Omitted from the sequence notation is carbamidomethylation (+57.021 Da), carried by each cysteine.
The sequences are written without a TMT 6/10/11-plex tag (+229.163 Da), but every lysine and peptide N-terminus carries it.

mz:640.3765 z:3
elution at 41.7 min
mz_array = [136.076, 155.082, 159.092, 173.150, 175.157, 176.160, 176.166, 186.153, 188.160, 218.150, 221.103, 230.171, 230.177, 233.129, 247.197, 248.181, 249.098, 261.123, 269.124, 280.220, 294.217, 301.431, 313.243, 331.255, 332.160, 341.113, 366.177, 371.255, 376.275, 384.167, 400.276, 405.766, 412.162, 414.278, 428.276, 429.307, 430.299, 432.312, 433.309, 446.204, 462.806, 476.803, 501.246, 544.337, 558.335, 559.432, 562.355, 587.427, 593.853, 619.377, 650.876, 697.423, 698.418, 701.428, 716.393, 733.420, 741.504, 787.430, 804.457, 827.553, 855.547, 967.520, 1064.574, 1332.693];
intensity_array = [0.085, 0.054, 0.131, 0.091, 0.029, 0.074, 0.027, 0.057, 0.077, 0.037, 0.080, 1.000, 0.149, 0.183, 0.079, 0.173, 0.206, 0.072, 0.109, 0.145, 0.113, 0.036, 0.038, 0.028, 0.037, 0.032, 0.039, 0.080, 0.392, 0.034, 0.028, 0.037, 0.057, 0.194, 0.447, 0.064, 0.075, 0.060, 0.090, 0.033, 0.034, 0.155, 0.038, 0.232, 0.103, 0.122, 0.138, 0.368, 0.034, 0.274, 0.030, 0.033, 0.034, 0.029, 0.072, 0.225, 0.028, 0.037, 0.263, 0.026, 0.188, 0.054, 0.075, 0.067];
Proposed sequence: KPGNPYANGWK
Probability: 99%
Lower-ranked matches: none close
Formula: C81[13C]12H142N19[15N]3O21; Bond coverage: 9 of 10; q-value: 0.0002; Source protein: RNA binding protein fox-1 homolog 3 (Rbfox3, Q8BIF2); Neutral mass: 1918.108 Da; Order not fixed by the main ion series: P2-G3
Labelled peaks:
- 136.08: immonium Y
- 155.08: internal-PG
- 159.09: immonium W
- 230.17: whole tag
- 233.13: internal-PY-CO
- 261.12: internal-PY
- 269.12: internal-PGN
- 294.22: b1++
- 332.16: internal-PYA
- 366.18: internal-PGNP
- 371.26: b3++
- 376.28: y1+
- 428.28: b4++
- 446.20: internal-NPYA
- 476.80: b5++
- 558.34: b6++
- 559.43: a1+
- 562.36: y2+
- 587.43: b1+
- 593.85: b7++
- 619.38: y3+
- 650.88: b8++
- 716.39: y4-NH3+
- 733.42: y4+
- 741.50: b3+
- 787.43: y5-NH3+
- 804.46: y5+
- 827.55: a4+
- 855.55: b4+
- 967.52: y6+
- 1064.57: y7+
- 1332.69: y10+

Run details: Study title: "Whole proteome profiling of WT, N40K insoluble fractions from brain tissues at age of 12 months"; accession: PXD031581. Organism(s): Mus musculus. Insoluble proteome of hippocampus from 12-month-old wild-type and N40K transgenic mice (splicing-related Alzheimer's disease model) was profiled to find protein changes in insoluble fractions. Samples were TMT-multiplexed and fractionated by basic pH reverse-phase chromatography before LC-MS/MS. Sample conditions: run type: fraction series; material: hippocampus; time: 12 months of age; extract: RIPA-insoluble fraction (8 M urea, 2% SDS); tmt mix: wild type and N40K transgenic; fraction: 35. Enzyme used for proteolysis: trypsin. Instrument: Q Exactive HF (fragmentation by HCD).